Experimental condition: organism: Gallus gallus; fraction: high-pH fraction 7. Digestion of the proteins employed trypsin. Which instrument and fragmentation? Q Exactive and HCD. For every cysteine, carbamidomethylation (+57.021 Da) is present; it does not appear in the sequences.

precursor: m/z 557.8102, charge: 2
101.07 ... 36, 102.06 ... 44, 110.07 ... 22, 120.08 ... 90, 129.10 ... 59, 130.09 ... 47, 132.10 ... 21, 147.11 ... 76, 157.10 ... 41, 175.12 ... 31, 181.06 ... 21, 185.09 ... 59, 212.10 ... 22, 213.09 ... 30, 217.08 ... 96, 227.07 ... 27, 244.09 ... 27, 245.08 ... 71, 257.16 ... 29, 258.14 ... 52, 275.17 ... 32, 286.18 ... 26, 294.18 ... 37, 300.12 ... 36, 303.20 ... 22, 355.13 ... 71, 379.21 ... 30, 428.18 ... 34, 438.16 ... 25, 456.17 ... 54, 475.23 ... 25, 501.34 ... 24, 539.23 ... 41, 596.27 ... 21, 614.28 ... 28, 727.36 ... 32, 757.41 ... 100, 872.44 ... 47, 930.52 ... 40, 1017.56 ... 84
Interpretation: PSDQSVLIQK (prob. 0.99)
PTMs: none
Molecular formula: C48H83N13O17
Intensity explained: 43%
Backbone bonds with an ion: 8 of 9
Source protein: Importin 7 (IPO7, A0A8V0ZGU8)
Location: 192-201
Protein's organism: Gallus gallus
Precursor neutral mass: 1113.606 Da
Labelled peaks: 101.07 [imm Q], 129.10 [y1-H2O], 130.09 [y1-NH3], 147.11 [y1], 157.10 [a2], 185.09 [b2], 257.16 [y2-H2O], 258.14 [y2-NH3], 275.17 [y2], 300.12 [b3], 428.18 [b4], 501.34 [y4], 596.27 [b6-H2O], 614.28 [b6], 727.36 [b7], 930.52 [y8], 1017.56 [y9]